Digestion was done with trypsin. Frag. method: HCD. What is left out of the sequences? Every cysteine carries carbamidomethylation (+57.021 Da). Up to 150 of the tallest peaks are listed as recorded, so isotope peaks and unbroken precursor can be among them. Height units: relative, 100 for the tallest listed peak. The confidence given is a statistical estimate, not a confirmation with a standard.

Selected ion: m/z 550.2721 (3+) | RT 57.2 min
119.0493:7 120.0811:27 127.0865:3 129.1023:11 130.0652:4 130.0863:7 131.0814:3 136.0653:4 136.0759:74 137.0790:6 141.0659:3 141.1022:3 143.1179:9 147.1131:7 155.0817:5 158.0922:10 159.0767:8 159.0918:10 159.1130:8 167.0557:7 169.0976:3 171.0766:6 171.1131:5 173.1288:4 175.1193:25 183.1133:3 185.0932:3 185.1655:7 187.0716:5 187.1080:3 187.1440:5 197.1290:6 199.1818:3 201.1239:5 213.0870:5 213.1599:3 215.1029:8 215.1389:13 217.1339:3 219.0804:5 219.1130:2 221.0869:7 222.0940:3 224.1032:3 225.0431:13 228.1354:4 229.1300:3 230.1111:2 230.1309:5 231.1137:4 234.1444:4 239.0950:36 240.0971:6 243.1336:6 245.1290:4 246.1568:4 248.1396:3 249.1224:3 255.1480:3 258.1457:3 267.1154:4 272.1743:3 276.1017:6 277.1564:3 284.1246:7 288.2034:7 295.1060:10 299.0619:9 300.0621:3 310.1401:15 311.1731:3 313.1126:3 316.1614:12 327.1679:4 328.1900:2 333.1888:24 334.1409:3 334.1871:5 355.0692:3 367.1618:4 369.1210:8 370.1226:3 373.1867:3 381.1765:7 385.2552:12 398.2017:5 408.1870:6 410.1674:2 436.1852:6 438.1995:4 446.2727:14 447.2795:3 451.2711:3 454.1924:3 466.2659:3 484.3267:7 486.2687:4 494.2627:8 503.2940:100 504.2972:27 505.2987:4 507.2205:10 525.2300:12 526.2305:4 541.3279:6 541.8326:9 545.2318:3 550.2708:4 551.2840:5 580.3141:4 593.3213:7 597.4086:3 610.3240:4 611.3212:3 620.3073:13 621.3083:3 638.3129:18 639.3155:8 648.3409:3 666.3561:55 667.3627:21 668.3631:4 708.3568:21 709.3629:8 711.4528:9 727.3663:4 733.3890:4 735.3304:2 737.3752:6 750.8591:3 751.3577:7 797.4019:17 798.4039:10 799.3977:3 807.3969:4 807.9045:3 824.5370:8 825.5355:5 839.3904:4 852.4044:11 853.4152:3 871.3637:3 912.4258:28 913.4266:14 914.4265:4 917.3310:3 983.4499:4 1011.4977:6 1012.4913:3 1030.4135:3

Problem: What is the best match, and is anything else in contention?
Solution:
#1 SGPPDALVDMYGISAR, probability 0.99

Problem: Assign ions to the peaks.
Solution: 503.29 = y5, 136.08 = immonium Y, 666.36 = y6, 912.43 = y8, 504.30 = y5 13C, 175.12 = y1, 333.19 = y3, 667.36 = y6 13C, 638.31 = b7, 797.40 = y7, 310.14 = internal-PPD, 446.27 = y4, 913.43 = y8 13C, 620.31 = b7-H2O, 525.23 = b6, 316.16 = y3-NH3, 852.40 = b9, 798.40 = y7 13C, 507.22 = b6-H2O, 158.09 = y1-NH3, 143.12 = internal-GI-CO, 215.10 = internal-VD, 639.32 = b7 13C, 159.08 = internal-SA, 494.26 = internal-PPDAL, 381.18 = internal-PPDA, 284.12 = internal-PDA, 185.17 = internal-LV-CO, 737.38 = b8, 436.19 = b5-H2O, 1011.50 = y9, 137.08 = immonium Y 13C, 171.11 = internal-GI, 201.12 = internal-IS, 213.09 = internal-PD, 155.08 = internal-GP, 187.07 = internal-DA, 486.27 = y5-NH3, 983.45 = b10, 505.30 = y5 13C2, 914.43 = y8 13C2, 526.23 = b6 13C, 550.27 = precursor+++, 610.32 = a7, 246.16 = y2, 367.16 = internal-GPPD, 173.13 = internal-IS-CO, 668.36 = y6 13C2, 258.15 = internal-GIS, 447.28 = y4 13C, 853.42 = b9 13C, 229.13 = y2-NH3, 187.11 = internal-VD-CO, 648.34 = y6-H2O, 213.16 = internal-LV, 141.07 = internal-SA-H2O, 127.09 = internal-GP-CO, 183.11 = internal-IS-H2O, 454.19 = b5, 224.10 = b3-H2O, 131.08 = internal-SA-CO, 621.31 = b7-H2O 13C, 185.09 = internal-PD-CO, 328.19 = internal-LVD

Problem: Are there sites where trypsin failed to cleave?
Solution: It has none.

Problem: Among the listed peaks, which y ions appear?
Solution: y1, y2, y3, y4, y5, y6, y7, y8 and y9.

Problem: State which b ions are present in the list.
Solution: b5, b6, b7, b8, b9 and b10.

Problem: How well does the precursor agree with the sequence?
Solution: A theoretical m/z of 550.2715 puts the error at +1.1 ppm.